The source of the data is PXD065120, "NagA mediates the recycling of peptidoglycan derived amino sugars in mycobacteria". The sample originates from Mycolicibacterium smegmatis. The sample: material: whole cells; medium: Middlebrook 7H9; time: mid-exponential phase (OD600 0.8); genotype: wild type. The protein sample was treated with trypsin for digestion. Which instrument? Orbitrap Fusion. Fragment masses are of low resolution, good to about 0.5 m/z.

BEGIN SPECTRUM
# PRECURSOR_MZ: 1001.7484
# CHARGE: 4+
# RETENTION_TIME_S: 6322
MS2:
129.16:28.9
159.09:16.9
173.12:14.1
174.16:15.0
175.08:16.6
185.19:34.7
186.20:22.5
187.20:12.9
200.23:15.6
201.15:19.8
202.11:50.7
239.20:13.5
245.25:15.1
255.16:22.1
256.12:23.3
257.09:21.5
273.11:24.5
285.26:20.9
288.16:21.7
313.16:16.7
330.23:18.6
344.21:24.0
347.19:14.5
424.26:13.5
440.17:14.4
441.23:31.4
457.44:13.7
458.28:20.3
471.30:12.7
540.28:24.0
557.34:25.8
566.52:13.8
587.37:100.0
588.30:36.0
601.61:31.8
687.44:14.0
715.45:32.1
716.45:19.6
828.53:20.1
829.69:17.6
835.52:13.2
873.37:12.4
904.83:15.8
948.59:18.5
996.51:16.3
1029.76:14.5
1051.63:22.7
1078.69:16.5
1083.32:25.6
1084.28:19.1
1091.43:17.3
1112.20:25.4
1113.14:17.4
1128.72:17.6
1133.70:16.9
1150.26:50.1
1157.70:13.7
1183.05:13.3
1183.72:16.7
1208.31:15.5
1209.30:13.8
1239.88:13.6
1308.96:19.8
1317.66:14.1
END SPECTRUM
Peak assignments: 174.16 a2 | 175.08 y1 | 202.11 b2 | 255.16 b3-H2O | 256.12 b3-NH3 | 273.11 b3 | 313.16 b4-NH3 | 330.23 b4 | 440.17 b5-H2O | 441.23 b5-NH3 | 458.28 b5 | 540.28 b6-NH3 | 557.34 b6 | 587.37 y5 | 588.30 y5 13C | 601.61 y11^2 | 715.45 y6 | 716.45 y6 13C | 828.53 y7 | 948.59 b18^2 | 1083.32 y22^2 | 1112.20 y32^3 | 1183.72 y11-H2O | 1239.88 y25^2
Top hit: NSAGQVITFIDELHTIVGAGATGESAM[+15.9949]DAGNMIKPMLAR at M+1 (55%) or NSAGQVITFIDELHTIVGAGATGESAM[+15.9949]DAGN[+0.9840]MIKPMLAR (30%) or something unlisted (15%)
Protein match: Chaperone protein ClpB (clpB, I7G296); Protein's organism: Mycolicibacterium smegmatis